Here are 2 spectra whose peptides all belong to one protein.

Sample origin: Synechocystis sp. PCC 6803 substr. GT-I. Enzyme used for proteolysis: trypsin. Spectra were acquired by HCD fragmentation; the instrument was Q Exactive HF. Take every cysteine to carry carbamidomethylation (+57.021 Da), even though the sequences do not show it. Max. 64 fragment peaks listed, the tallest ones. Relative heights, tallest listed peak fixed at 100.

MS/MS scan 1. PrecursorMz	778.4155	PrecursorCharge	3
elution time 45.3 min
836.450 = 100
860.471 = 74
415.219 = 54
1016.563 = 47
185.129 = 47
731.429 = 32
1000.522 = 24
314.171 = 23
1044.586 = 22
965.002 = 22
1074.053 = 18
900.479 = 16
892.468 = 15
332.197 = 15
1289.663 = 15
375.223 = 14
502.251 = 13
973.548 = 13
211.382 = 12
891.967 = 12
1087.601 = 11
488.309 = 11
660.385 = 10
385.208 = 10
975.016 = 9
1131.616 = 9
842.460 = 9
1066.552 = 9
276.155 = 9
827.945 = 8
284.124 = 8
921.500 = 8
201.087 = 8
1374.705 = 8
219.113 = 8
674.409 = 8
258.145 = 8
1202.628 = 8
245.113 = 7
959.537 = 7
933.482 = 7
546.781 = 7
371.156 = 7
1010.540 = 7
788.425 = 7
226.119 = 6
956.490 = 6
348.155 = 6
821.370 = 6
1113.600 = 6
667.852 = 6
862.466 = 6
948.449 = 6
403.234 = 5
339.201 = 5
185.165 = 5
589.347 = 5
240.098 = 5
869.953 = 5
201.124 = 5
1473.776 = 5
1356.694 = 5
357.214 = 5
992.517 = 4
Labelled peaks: 276.155 (y_2) | 375.223 (y_3) | 488.309 (y_4) | 674.409 (y_6) | 731.429 (y_7) | 959.537 (y_9) | 1016.563 (y_10) | 1087.601 (y_11) | 1202.628 (y_12) | 1289.663 (y_13) | 869.953 (y_17²⁺) | 975.016 (y_19²⁺) | 1010.540 (y_20²⁺) | 185.129 (b_2) | 314.171 (b_3) | 385.208 (b_4) | 860.471 (b_8) | 973.548 (b_9) | 1044.586 (b_10) | 1131.616 (b_11) | 1374.705 (b_14) | 1473.776 (b_15) | 258.145 (y_2-H2O) | 357.214 (y_3-H2O) | 1066.552 (y_21-NH3²⁺) | 842.460 (b_8-H2O) | 1113.600 (b_11-H2O) | 1356.694 (b_14-H2O) | 201.087 (EA internal) | 589.347 (PLHQL internal) | 660.385 (PLHQLA internal)
Sequence: ALEAPLHQLASN(deam)AGVEGSVIVEK [0.99]

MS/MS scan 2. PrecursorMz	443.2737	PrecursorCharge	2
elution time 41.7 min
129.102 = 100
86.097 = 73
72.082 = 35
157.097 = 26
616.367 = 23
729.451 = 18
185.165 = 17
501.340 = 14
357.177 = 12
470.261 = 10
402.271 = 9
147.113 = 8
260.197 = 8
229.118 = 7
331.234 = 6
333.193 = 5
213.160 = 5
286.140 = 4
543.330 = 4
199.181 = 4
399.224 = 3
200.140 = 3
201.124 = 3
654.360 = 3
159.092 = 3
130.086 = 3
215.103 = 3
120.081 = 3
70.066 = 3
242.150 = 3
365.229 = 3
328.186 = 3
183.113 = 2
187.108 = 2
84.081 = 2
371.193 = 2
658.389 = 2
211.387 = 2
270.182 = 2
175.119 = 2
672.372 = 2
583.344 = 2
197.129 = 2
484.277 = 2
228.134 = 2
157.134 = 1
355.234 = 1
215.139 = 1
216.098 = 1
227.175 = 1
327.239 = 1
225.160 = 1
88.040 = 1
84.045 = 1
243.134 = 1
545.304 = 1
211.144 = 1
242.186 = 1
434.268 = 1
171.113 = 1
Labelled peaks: 147.113 (y_1) | 260.197 (y_2) | 331.234 (y_3) | 402.271 (y_4) | 501.340 (y_5) | 616.367 (y_6) | 729.451 (y_7) | 365.229 (y_7²⁺) | 157.097 (b_2) | 270.182 (b_3) | 484.277 (b_5) | 130.086 (y_1-NH3) | 129.102 (a_2) | 242.186 (a_3) | 434.268 (precursor-H2O²⁺) | 171.113 (VA internal) | 185.165 (VL-CO internal) | 187.108 (N(deam)V-CO internal) | 201.124 (LN(deam)-CO internal) | 213.160 (VL internal) | 215.103 (N(deam)V internal) | 229.118 (LN(deam) internal) | 242.150 (VAA internal) | 286.140 (N(deam)VA internal) | 328.186 (VLN(deam) internal) | 355.234 (VAAI internal) | 357.177 (N(deam)VAA internal) | 399.224 (LN(deam)VA internal) | 72.082 (imm. V) | 84.081 (imm. K-NH3) | 86.097 (imm. L/I)
Sequence: GVLN(deam)VAAIK [0.99]

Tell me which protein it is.
Chaperonin GroEL 2 (groEL2, P22034).

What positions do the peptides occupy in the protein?
GVLNVAAIK (267-275), ALEAPLHQLASNAGVEGSVIVEK (448-470).

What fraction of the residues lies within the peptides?
32 of 552 residues, which is 6%.